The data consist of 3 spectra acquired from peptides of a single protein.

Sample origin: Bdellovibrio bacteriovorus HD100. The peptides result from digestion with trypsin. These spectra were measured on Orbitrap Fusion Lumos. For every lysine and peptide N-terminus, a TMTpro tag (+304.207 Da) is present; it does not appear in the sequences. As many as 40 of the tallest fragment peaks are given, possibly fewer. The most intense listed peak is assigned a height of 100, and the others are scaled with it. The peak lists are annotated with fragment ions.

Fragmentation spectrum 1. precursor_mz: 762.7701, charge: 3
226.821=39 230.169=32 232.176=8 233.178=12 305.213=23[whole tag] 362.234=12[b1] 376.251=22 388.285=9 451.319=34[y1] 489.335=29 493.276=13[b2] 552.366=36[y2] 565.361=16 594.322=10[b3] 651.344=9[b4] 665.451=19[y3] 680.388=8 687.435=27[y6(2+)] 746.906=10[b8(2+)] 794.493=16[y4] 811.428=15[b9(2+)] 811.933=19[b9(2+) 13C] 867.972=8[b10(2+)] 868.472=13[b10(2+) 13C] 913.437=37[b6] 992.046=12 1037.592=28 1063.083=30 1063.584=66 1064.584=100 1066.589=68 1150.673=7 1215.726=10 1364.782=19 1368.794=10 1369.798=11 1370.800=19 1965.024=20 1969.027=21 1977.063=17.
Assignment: GMTGFDFKEITK (99%)

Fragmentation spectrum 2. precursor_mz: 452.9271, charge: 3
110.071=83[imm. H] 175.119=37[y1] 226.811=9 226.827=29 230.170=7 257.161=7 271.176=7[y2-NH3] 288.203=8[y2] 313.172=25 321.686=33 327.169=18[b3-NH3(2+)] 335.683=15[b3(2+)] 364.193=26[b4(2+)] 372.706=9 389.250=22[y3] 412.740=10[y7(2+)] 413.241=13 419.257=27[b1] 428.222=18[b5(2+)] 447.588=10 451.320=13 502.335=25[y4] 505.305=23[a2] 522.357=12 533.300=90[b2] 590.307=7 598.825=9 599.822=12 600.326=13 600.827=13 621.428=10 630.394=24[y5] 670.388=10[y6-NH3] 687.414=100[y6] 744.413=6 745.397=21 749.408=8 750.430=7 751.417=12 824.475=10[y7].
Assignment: NNHGQITIR (99%)

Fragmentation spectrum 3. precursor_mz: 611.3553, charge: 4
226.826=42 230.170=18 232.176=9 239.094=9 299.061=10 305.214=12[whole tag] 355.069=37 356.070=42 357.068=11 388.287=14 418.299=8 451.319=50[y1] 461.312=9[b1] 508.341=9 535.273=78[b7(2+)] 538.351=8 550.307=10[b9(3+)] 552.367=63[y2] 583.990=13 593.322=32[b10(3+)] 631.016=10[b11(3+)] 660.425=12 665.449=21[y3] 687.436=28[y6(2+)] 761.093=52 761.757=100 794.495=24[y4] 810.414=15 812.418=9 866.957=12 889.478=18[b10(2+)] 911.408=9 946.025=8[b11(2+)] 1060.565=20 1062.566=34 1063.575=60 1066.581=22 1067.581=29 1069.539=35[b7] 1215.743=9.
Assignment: RGMTGFDFKEITK (99%)

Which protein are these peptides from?
Large ribosomal subunit protein uL2 (rplB, Q6MJ17).

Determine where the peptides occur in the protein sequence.
RGMTGFDFKEITK (14-26), GMTGFDFKEITK (15-26), NNHGQITIR (44-52).

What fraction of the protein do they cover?
A total of 22 of 272 residues (8%).